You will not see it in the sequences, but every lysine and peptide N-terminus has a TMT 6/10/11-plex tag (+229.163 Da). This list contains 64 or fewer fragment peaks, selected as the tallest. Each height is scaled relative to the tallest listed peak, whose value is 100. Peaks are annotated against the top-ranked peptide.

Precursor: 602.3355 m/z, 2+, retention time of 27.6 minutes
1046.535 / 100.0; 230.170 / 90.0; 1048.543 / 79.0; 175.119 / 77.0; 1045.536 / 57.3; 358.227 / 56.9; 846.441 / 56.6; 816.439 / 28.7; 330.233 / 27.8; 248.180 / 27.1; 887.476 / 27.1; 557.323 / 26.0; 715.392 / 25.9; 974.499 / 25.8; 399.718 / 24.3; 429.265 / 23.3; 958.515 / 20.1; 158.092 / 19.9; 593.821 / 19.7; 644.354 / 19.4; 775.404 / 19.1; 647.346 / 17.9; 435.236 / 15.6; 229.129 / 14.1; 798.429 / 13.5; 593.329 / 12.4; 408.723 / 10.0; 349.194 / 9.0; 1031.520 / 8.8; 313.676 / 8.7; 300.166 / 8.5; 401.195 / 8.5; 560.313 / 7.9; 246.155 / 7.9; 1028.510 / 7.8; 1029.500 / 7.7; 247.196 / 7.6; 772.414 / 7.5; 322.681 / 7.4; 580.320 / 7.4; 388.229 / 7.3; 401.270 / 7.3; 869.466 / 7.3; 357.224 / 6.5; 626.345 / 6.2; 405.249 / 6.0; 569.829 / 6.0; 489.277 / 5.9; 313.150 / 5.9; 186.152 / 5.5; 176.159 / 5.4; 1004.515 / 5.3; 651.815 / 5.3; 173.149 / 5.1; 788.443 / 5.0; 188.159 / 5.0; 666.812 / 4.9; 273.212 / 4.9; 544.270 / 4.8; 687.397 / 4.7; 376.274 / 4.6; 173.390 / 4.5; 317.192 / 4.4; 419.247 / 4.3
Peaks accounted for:
ion	m/z
whole tag	230.170
y1	175.119
b1	358.227
y9	846.441
b6	816.439
a1	330.233
b7	887.476
b3	557.323
b5	715.392
b2	429.265
b8	958.515
y1-NH3	158.092
prec-NH3 2+	593.821
b4	644.354
y8	775.404
y7	647.346
y2-NH3	229.129
b6-H2O	798.429
prec-H2O 2+	593.329
y3-NH3	300.166
y6	560.313
y2	246.155
y4	388.229
a2	401.270
b7-H2O	869.466
b4-H2O	626.345
y5	489.277
a6	788.443
a5	687.397
y3	317.192
Likeliest peptide: QAQSATAAAR, 99%
Mass error: -0.5 ppm | Matched intensity: 57% | Precursor neutral mass: 1202.656 Da

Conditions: The sample was taken from Drosophila melanogaster. Sample conditions: run type: fraction series; strain: w1118; material: thorax (skeletal muscle), male; mixed conditions: age 1 week and 8 weeks; fraction: 2. Cleaved with trypsin. Run on Orbitrap Fusion, fragmented with HCD.